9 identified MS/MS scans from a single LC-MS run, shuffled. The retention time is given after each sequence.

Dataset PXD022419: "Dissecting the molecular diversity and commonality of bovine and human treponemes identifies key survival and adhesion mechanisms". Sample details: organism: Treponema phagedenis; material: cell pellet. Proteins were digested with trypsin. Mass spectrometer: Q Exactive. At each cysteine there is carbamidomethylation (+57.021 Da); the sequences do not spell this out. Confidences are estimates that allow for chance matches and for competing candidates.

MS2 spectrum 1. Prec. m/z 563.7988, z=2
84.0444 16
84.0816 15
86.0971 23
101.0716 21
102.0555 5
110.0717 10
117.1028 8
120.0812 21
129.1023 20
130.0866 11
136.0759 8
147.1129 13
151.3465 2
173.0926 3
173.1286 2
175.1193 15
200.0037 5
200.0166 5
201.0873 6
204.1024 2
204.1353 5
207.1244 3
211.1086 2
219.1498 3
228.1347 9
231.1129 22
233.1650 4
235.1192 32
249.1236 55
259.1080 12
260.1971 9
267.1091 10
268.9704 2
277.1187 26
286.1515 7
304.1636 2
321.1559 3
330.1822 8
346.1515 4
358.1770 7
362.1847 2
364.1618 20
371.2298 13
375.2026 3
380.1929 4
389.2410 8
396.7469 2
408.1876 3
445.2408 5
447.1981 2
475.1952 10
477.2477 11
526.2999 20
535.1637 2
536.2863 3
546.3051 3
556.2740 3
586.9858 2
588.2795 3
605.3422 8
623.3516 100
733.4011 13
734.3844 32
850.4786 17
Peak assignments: 147.1129 y(1), 260.1971 y(2), 389.2410 y(3), 526.2999 y(4), 623.3516 y(5), 850.4786 y(7), 277.1187 b(2), 129.1023 y(1)-18, 130.0866 y(1)-17, 371.2298 y(3)-18, 605.3422 y(5)-18, 733.4011 y(6)-18, 734.3844 y(6)-17, 259.1080 b(2)-18, 358.1770 b(3)-18, 102.0555 a(1), 249.1236 a(2), 207.1244 internal PH-28, 228.1347 internal VQ, 235.1192 internal PH, 267.1091 internal HE, 346.1515 internal PHE-18, 362.1847 internal HEL-18, 364.1618 internal PHE, 375.2026 internal FVQ, 380.1929 internal HEL, 477.2477 internal PHEL, 84.0444 imm(E-18), 84.0816 imm(K-17), 86.0971 imm(L/I), 101.0716 imm(Q), 110.0717 imm(H), 120.0812 imm(F)
Match: EFVQPHELK 99%
Eluted at 28.9 min

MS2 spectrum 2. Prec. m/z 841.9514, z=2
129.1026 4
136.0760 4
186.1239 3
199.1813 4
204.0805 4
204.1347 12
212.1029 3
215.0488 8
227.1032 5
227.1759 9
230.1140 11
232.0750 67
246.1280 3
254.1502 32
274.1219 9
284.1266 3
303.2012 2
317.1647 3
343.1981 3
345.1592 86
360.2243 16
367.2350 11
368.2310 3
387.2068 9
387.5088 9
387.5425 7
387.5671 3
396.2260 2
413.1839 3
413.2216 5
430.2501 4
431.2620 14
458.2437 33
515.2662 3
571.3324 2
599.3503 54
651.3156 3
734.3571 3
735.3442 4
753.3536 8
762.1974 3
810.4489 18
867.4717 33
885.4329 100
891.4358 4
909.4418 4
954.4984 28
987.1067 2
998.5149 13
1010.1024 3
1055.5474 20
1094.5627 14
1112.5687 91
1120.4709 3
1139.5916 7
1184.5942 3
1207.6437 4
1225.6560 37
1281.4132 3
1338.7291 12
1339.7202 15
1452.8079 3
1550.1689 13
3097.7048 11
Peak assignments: 204.1347 y(2), 303.2012 y(3), 360.2243 y(4), 431.2620 y(5), 599.3503 y(7), 810.4489 y(9), 867.4717 y(10), 954.4984 y(11), 1055.5474 y(12), 1112.5687 y(13), 1225.6560 y(14), 1338.7291 y(15), 232.0750 b(2), 345.1592 b(3), 458.2437 b(4), 571.3324 b(5), 129.1026 y(1)-18, 186.1239 y(2)-18, 343.1981 y(4)-17, 1094.5627 y(13)-18, 1207.6437 y(14)-18, 204.0805 a(2), 317.1647 a(3), 430.2501 a(4), 199.1813 internal IL-28, 212.1029 internal PN, 227.1759 internal IL, 246.1280 internal CI-28, 274.1219 internal CI, 387.2068 internal CIL, 396.2260 internal PAAGV
Match: ACILIGTSGPNPAAGVGK 99%
Eluted at 48.2 min

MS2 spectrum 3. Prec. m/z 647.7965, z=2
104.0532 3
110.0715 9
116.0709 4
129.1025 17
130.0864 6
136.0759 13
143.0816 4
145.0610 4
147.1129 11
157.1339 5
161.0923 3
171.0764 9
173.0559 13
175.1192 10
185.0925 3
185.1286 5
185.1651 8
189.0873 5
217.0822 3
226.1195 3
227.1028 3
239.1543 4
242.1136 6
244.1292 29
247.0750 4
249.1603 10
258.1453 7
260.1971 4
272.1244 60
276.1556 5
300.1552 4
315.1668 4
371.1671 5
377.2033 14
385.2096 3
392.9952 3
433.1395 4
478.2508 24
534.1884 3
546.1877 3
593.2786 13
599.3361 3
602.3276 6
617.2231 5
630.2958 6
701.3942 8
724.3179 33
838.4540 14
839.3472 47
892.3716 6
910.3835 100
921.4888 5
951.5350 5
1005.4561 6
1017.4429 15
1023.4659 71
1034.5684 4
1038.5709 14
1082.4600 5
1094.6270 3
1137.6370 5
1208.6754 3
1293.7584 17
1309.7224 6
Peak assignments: 147.1129 y(1), 276.1556 y(2), 377.2033 y(3), 478.2508 y(4), 593.2786 y(5), 724.3179 y(6), 839.3472 y(7), 910.3835 y(8), 1023.4659 y(9), 173.0559 b(2), 272.1244 b(3), 385.2096 b(4), 129.1025 y(1)-18, 130.0864 y(1)-17, 258.1453 y(2)-18, 892.3716 y(8)-18, 1005.4561 y(9)-18, 145.0610 a(2), 244.1292 a(3), 157.1339 internal IA-28, 185.1286 internal IA, 189.0873 internal DT-28, 217.0822 internal DT, 247.0750 internal DM, 300.1552 internal IAD, 433.1395 internal ADMD, 104.0532 imm(M)
Match: DGVIADMDTTEK 99%
Eluted at 41.2 min

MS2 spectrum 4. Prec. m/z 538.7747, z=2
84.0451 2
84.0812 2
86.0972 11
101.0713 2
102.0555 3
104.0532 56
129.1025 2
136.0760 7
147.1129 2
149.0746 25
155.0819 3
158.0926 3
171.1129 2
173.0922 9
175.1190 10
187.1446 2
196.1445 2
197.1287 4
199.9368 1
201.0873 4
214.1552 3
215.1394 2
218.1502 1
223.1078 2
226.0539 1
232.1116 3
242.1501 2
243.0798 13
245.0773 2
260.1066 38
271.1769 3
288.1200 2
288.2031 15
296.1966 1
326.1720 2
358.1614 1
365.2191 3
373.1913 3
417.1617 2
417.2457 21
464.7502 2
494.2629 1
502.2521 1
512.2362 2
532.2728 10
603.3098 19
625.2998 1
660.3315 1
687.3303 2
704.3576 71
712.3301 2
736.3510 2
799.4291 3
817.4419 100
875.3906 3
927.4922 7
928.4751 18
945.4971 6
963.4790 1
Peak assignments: 175.1190 y(1), 288.2031 y(2), 417.2457 y(3), 532.2728 y(4), 603.3098 y(5), 704.3576 y(6), 817.4419 y(7), 945.4971 y(8), 260.1066 b(2), 373.1913 b(3), 158.0926 y(1)-17, 271.1769 y(2)-17, 687.3303 y(6)-17, 799.4291 y(7)-18, 927.4922 y(8)-18, 928.4751 y(8)-17, 243.0798 b(2)-17, 232.1116 a(2), 155.0819 internal TA-18, 173.0922 internal TA, 187.1446 internal IT-28, 197.1287 internal IT-18, 214.1552 internal QI-28, 215.1394 internal IT, 242.1501 internal QI, 245.0773 internal DE, 288.1200 internal TAD, 358.1614 internal DEL, 417.1617 internal TADE, 84.0451 imm(E-18), 86.0972 imm(L/I), 101.0713 imm(Q), 102.0555 imm(E), 104.0532 imm(M)
Match: MQITADELR 99%
Likely co-fragmented peptide: AEYSMEFAK (2+, m/z 538.24): 147.1129 y(1), 201.0873 b(2), 218.1502 y(2), 365.2191 y(3), 494.2629 y(4), 625.2998 y(5), 712.3301 y(6)
Eluted at 40.8 min

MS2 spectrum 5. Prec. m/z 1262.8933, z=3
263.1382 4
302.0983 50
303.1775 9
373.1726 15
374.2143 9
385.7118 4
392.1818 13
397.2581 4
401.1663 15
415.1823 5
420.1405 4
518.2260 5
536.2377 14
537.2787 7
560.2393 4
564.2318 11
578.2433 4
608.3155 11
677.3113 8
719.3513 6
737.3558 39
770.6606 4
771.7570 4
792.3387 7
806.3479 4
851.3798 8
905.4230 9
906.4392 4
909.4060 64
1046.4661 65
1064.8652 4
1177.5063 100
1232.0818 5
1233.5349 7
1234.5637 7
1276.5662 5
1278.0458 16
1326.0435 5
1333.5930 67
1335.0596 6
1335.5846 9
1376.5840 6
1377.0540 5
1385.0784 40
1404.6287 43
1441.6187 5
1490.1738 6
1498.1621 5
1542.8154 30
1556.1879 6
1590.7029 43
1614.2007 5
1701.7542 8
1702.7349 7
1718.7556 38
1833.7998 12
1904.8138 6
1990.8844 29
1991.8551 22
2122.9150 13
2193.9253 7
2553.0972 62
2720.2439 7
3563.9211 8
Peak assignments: 303.1775 y(3), 374.2143 y(4), 537.2787 y(5), 608.3155 y(6), 737.3558 y(7), 909.4060 y(9), 1046.4661 y(10), 1177.5063 y(11), 1276.5662 y(12), 1333.5930 y(13), 1404.6287 y(14), 1590.7029 y(15), 1718.7556 y(16), 1833.7998 y(17), 1904.8138 y(18), 1991.8551 y(19), 2122.9150 y(20), 2193.9253 y(21), 1233.5349 y(24)(2+), 2553.0972 y(25), 1385.0784 y(27)(2+), 1441.6187 y(28)(2+), 1498.1621 y(29)(2+), 302.0983 b(3), 401.1663 b(4), 564.2318 b(5), 677.3113 b(6), 792.3387 b(7), 905.4230 b(8), 1234.5637 b(11), 719.3513 y(7)-18, 1701.7542 y(16)-17, 851.3798 y(16)-17(2+), 1326.0435 y(26)-17(2+), 1376.5840 y(27)-17(2+), 373.1726 a(4), 536.2377 a(5), 263.1382 internal VY, 392.1818 internal YID
Match: GEDVYIDLLTDSGTNAMSADQWAGVMHGDEAYAGAR 99%
Eluted at 75.8 min

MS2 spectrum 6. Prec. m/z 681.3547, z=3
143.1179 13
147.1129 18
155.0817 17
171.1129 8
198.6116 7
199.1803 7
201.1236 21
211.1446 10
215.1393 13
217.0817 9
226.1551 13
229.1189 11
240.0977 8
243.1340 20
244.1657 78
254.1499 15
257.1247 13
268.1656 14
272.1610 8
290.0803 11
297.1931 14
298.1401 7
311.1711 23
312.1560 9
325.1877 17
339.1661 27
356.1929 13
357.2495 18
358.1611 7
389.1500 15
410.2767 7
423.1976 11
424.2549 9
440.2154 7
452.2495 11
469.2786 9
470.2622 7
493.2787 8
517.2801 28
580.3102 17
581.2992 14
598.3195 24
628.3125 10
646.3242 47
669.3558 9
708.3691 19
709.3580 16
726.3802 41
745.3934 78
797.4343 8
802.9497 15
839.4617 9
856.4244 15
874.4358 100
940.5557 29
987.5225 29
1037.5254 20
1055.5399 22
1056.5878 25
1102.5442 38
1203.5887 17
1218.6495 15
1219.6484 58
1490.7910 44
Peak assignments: 147.1129 y(1), 244.1657 y(2), 357.2495 y(3), 517.2801 y(4), 646.3242 y(5), 745.3934 y(6), 874.4358 y(7), 987.5225 y(8), 1102.5442 y(9), 1203.5887 y(10), 257.1247 b(3), 356.1929 b(4), 469.2786 b(5), 598.3195 b(6), 669.3558 b(7), 726.3802 b(8), 839.4617 b(9), 1055.5399 b(11), 226.1551 y(2)-18, 628.3125 y(5)-18, 856.4244 y(7)-18, 240.0977 b(3)-17, 339.1661 b(4)-17, 452.2495 b(5)-17, 580.3102 b(6)-18, 581.2992 b(6)-17, 708.3691 b(8)-18, 709.3580 b(8)-17, 1037.5254 b(11)-18, 201.1236 internal DI-28, 211.1446 internal LP, 215.1393 internal LT, 217.0817 internal TD, 229.1189 internal DI, 243.1340 internal LE, 254.1499 internal GLT-18, 272.1610 internal GLT, 290.0803 internal EC, 358.1611 internal DIE, 389.1500 internal VEC
Match: QGAVLEAGLTDIEVECLPK 99%
Likely co-fragmented peptide: LGPGLIGTIYDGIQRPLEK (3+, m/z 680.72): 171.1129 b(2), 268.1656 b(3), 325.1877 b(4), 940.5557 y(8), 1218.6495 y(10)
Eluted at 65.4 min

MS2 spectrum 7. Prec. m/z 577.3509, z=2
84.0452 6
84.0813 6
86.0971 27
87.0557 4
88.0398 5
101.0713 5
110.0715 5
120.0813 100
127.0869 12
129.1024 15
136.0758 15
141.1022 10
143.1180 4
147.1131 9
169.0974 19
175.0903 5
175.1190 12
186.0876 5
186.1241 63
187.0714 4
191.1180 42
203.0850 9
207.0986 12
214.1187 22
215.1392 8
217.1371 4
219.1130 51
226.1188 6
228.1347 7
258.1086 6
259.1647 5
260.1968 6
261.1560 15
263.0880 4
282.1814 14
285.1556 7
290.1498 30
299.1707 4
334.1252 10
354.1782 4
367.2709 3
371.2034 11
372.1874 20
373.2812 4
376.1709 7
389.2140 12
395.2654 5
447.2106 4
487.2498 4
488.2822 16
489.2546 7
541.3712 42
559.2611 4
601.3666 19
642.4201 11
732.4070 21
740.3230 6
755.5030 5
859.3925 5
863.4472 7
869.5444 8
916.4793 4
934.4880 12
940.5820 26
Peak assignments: 147.1131 y(1), 260.1968 y(2), 373.2812 y(3), 541.3712 y(5), 642.4201 y(6), 755.5030 y(7), 869.5444 y(8), 940.5820 y(9), 214.1187 b(2), 285.1556 b(3), 129.1024 y(1)-18, 87.0557 a(1), 186.1241 a(2), 282.1814 internal PAI, 299.1707 internal ANL, 395.2654 internal PAIL, 84.0813 imm(K-17), 86.0971 imm(L/I)
Match: NVANLTPAILK 99%
Likely co-fragmented peptide: FAAMMLVQNK (2+, m/z 576.80): 219.1130 b(2), 261.1560 y(2), 290.1498 b(3), 389.2140 y(3), 488.2822 y(4), 601.3666 y(5), 732.4070 y(6), 863.4472 y(7), 934.4880 y(8)
Eluted at 50.3 min

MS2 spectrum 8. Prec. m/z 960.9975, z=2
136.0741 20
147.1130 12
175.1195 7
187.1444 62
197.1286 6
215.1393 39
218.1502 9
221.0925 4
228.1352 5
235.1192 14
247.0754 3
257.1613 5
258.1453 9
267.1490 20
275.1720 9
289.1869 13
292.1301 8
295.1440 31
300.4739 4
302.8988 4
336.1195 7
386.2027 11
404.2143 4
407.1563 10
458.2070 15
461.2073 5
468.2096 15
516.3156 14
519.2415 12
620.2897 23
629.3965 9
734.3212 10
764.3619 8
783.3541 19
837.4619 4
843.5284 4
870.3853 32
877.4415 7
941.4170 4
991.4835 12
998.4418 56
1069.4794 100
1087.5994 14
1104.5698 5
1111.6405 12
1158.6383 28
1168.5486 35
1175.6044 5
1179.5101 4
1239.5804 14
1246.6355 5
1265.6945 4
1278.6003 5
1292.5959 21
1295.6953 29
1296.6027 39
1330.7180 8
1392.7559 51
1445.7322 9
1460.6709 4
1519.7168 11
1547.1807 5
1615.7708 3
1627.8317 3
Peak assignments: 147.1130 y(1), 218.1502 y(2), 289.1869 y(3), 516.3156 y(6), 629.3965 y(7), 843.5284 y(9), 1087.5994 y(11), 1158.6383 y(12), 1295.6953 y(13), 1392.7559 y(14), 295.1440 b(2), 458.2070 b(3), 1179.5101 b(10), 1292.5959 b(11), 1519.7168 b(14), 267.1490 a(2), 228.1352 internal IGG, 136.0741 imm(Y)
Match: FFYAPHAEDTLIGGIAAK 99%
Likely co-fragmented peptide: TIMDYGAVAGASYTDEQK (2+, m/z 960.44): 215.1393 b(2), 275.1720 y(2), 404.2143 y(3), 461.2073 b(4), 519.2415 y(4), 620.2897 y(5), 783.3541 y(6), 870.3853 y(7), 941.4170 y(8), 998.4418 y(9), 1069.4794 y(10), 1168.5486 y(11), 1239.5804 y(12), 1296.6027 y(13)
Eluted at 57.5 min

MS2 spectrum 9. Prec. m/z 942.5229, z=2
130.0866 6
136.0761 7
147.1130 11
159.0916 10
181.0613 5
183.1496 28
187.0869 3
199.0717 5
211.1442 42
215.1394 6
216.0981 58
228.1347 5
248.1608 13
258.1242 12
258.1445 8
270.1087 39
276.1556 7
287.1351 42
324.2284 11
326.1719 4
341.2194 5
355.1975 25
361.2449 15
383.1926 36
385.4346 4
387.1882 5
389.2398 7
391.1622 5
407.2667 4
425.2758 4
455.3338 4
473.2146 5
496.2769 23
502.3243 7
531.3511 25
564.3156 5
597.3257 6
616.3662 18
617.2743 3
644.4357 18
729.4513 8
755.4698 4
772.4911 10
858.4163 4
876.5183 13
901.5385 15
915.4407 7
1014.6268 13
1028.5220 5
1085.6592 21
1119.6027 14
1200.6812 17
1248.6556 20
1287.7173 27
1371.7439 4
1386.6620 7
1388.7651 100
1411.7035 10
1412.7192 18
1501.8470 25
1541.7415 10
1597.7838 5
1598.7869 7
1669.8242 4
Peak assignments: 147.1130 y(1), 248.1608 y(2), 361.2449 y(3), 531.3511 y(5), 644.4357 y(6), 772.4911 y(7), 901.5385 y(8), 1014.6268 y(9), 1085.6592 y(10), 1200.6812 y(11), 1287.7173 y(12), 1388.7651 y(13), 1501.8470 y(14), 270.1087 b(3), 383.1926 b(4), 496.2769 b(5), 597.3257 b(6), 130.0866 y(1)-17, 755.4698 y(7)-17, 1371.7439 y(13)-17, 355.1975 a(4), 183.1496 internal PL-28, 211.1442 internal PL, 215.1394 internal IT, 324.2284 internal PLI, 326.1719 internal DPL, 387.1882 internal SDAL, 425.2758 internal PLIT
Match: GDPLITSDALEQLGIITK 99%
Eluted at 75.3 min